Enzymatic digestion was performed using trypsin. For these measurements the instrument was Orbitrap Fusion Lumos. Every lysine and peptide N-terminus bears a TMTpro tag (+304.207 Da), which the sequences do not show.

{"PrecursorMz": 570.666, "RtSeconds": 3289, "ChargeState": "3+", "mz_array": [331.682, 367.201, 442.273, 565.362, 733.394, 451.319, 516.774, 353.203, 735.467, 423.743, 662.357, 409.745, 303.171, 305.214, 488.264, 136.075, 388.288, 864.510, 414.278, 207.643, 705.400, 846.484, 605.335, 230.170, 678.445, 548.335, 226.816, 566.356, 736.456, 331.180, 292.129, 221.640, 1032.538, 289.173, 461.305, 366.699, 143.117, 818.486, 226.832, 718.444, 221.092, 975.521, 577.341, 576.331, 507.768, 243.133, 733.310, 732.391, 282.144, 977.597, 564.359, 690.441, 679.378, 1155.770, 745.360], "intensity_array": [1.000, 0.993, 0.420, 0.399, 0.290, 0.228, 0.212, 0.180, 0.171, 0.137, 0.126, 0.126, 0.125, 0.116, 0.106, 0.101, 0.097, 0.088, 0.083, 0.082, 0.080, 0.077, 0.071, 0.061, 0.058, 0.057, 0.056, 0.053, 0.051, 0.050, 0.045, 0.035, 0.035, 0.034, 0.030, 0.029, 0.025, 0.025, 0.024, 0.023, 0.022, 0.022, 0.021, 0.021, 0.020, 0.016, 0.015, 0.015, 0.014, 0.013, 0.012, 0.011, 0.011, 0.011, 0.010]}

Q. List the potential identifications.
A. HYGALQ[Deamidated]GLNK (very strong, 99%)

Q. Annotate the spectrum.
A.
  136.075 immonium Y
  221.092 YG internal
  221.640 b1(2+)
  243.133 LQ[Deamidated] internal
  292.129 YGA internal
  303.171 b2(2+)
  305.214 cleaved tag
  331.682 b3(2+)
  367.201 b4(2+)
  414.278 a1
  423.743 b5(2+)
  442.273 b1
  451.319 y1
  488.264 b6(2+)
  507.768 b7-H2O(2+)
  516.774 b7(2+)
  548.335 y2-NH3
  565.362 y2
  577.341 a2
  605.335 b2
  662.357 b3
  678.445 y3
  705.400 a4
  718.444 y4-NH3
  733.394 b4
  735.467 y4
  818.486 a5
  846.484 b5
  864.510 y5
  975.521 b6
  977.597 y6
  1032.538 b7